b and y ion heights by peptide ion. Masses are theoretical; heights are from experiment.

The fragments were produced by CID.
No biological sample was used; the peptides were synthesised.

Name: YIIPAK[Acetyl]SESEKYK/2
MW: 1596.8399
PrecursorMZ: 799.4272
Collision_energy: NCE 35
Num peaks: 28
277.155 10 b2
310.176 2 y2
390.239 7 b3
408.237 1 b7++
438.271 7 y3
472.758 2 b8++
487.292 2 b4
516.274 2 b9++
556.285 8 y9++
558.329 4 b5
567.314 2 y4
604.812 100 y10++
654.346 5 y5
661.354 43 y11++
717.896 2 y12++
726.374 6 b12++
728.434 4 b6
783.388 2 y6
815.466 1 b7
870.420 11 y7
1040.526 10 y8
1111.563 8 y9
1160.583 2 b10
1208.616 95 y10
1288.678 2 b11
1321.700 6 y11
1434.784 2 y12
1451.742 5 b12

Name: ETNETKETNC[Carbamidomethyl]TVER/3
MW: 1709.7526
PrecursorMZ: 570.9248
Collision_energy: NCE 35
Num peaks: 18
175.119 2 y1
304.162 12 y2
332.658 9 y5++
345.140 2 b3
389.679 9 y6++
403.230 26 y3
440.203 9 y7++
474.183 5 b4
504.278 40 y4
524.233 12 b9++
604.248 2 b10++
619.296 100 y10++
664.308 28 y5
683.817 19 y11++
740.838 33 y12++
768.828 2 b13++
778.351 9 y6
879.399 5 y7

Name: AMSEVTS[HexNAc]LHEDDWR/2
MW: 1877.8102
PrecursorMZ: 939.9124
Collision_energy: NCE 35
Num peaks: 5
361.198 6 y2
838.874 100 y12++
857.354 2 y6
1518.626 1 b12
1676.740 2 y12

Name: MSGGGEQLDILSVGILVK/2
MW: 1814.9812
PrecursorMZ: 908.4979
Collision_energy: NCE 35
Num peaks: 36
333.123 1 b4
359.265 13 y3
390.144 2 b5
472.349 7 y4
519.187 7 b6
528.837 2 y10++
529.371 100 y5
585.379 1 y11++
628.439 37 y6
647.245 12 b7
649.408 3 y12++
713.929 2 y13++
715.471 78 y7
742.440 18 y14++
760.329 28 b8
770.951 12 y15++
799.462 22 y16++
828.555 83 y8
842.978 14 y17++
875.356 27 b9
941.639 45 y9
988.440 33 b10
1056.666 96 y10
1101.525 30 b11
1169.750 65 y11
1188.557 15 b12
1287.625 54 b13
1297.809 43 y12
1344.646 6 b14
1426.852 7 y13
1457.730 19 b15
1483.873 6 y14
1540.895 3 y15
1570.815 10 b16
1597.916 2 y16
1669.883 10 b17

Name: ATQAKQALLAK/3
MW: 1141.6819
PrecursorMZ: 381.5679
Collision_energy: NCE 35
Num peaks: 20
147.113 2 y1
173.092 20 b2
218.150 4 y2
250.645 4 b5++
301.151 4 b3
314.674 7 b6++
322.211 5 y6++
331.234 20 y3
350.193 11 b7++
372.188 7 b4
406.735 7 b8++
421.777 24 y8++
444.318 15 y4
463.277 4 b9++
485.806 100 y9++
500.283 5 b5
515.355 16 y5
536.330 25 y10++
643.414 4 y6
699.378 4 b7

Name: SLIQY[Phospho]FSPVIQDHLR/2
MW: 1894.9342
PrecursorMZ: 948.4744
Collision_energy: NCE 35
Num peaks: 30
314.207 1 b3
425.262 16 y3
440.754 1 y7++
442.266 3 b4
532.796 2 y9++
540.289 13 y4
606.330 6 y10++
668.347 44 y5
685.296 13 b5
727.845 4 y11++
781.432 30 y6
791.874 14 y12++
804.877 4 b13++
832.364 12 b6
848.416 38 y13++
861.419 8 b14++
880.500 5 y7
904.958 19 y14++
919.396 37 b7
977.553 100 y8
1016.449 2 b8
1064.585 57 y9
1115.517 12 b9
1211.653 43 y10
1228.601 9 b10
1356.660 3 b11
1454.683 16 y11
1471.687 4 b12
1608.746 4 b13
1721.830 5 b14

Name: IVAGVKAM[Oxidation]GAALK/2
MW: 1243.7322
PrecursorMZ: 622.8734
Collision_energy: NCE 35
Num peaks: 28
213.160 9 b2
260.197 16 y2
284.197 4 b3
331.234 9 y3
341.218 11 b4
403.234 4 y8++
422.241 4 b9++
440.287 16 b5
452.768 4 y9++
457.760 4 b10++
459.293 9 y5
481.279 13 y10++
493.279 13 b11++
516.797 100 y11++
549.821 22 b12++
566.331 22 y12++
568.382 4 b6
606.328 27 y6
639.419 7 b7
677.365 24 y7
786.454 2 b8
805.460 38 y8
904.528 7 y9
914.513 4 b10
961.550 16 y10
985.550 27 b11
1032.587 29 y11
1098.634 29 b12

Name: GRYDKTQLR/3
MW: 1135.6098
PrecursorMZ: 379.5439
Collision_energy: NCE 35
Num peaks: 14
175.119 13 y1
208.634 4 y3++
214.130 11 b2
259.158 26 y4++
288.203 48 y2
310.661 11 b5++
323.206 26 y5++
361.185 63 b6++
416.262 98 y3
462.251 11 y7++
481.756 7 b8++
492.220 65 b4
517.309 72 y4
620.315 100 b5

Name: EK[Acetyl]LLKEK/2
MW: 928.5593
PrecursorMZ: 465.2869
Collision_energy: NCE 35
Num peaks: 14
147.113 14 y1
259.171 3 y4++
276.155 23 y2
300.155 25 b2
392.234 2 b6++
400.766 39 y6++
404.250 49 y3
413.239 19 b3
517.334 54 y4
526.324 8 b4
630.419 100 y5
654.419 3 b5
783.461 43 b6
800.524 1 y6

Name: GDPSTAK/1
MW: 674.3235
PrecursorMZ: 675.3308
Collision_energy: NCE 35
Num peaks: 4
319.198 1 y3
357.140 2 b4
503.282 100 y5
529.225 5 b6

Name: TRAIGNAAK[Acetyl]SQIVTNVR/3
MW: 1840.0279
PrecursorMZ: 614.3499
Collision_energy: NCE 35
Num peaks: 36
175.119 1 y1
258.156 2 b2
274.187 11 y2
329.193 2 b3
342.693 1 b7++
351.219 2 y6++
378.212 2 b8++
388.230 20 y3
415.248 2 y7++
442.277 4 b4
458.764 4 y8++
463.264 16 b9++
489.278 57 y4
499.299 3 b5
506.780 10 b10++
543.817 7 y9++
570.810 79 b11++
579.336 4 y10++
588.346 100 y5
627.352 46 b12++
676.886 31 b13++
684.379 7 b7
700.386 3 y13++
701.430 54 y6
727.410 26 b14++
755.416 11 b8
756.928 4 y14++
784.431 28 b15++
792.447 3 y15++
829.489 13 y7
833.965 30 b16++
916.521 20 y8
925.521 11 b9
1012.553 4 b10
1086.627 3 y9
1140.612 3 b11

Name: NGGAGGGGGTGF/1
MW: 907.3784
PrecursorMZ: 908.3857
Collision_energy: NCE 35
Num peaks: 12
438.198 6 y5
471.195 11 b7
495.220 26 y6
528.216 14 b8
552.241 49 y7
585.238 14 b9
609.263 100 y8
680.300 31 y9
686.285 26 b10
737.321 43 y10
743.307 23 b11
794.343 89 y11

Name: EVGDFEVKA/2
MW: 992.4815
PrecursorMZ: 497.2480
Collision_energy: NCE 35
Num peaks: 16
218.150 86 y2
229.118 12 b2
297.168 3 y5++
317.218 44 y3
383.193 100 y7++
401.167 3 b4
432.727 3 y8++
446.261 52 y4
452.724 8 b8++
548.235 6 b5
593.329 53 y5
677.278 8 b6
708.356 6 y6
765.378 53 y7
776.346 15 b7
864.446 3 y8